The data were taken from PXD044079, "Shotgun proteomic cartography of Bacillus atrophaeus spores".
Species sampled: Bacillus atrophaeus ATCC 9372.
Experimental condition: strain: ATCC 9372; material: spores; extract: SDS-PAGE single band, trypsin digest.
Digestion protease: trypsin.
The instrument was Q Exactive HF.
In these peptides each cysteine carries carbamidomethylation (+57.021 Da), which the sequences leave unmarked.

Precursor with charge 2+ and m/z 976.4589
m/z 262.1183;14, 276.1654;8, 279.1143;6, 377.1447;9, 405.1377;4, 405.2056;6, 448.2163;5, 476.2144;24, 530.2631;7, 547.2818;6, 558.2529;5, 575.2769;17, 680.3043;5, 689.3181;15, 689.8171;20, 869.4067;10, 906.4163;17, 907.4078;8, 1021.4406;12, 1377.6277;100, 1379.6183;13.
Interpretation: VDFNVPMKDGEVTDETR
Match confidence: highly likely
Calculated monoisotopic mass: 1950.8993 Da | Precursor mass error: +2.0 ppm | Explained intensity: 88% | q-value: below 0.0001 | Protein: Phosphoglycerate kinase (pgk, A0ABM5M189) | Precursor neutral mass: 1950.903 Da | Order not fixed by the main ion series: V1-D2, F3-N4, P6-K8, G10-D14, T16-R17
Peak labels:
276.1654 → y2
405.2056 → y3
906.4163 → y8
1021.4406 → y9
1377.6277 → y12
689.3181 → y12++
869.4067 → y15++
476.2144 → b4
575.2769 → b5
680.3043 → y12-H2O++
558.2529 → b5-NH3
448.2163 → a4
547.2818 → a5
262.1183 → internal-FN
377.1447 → internal-DFN
689.8171 → y12++ M+1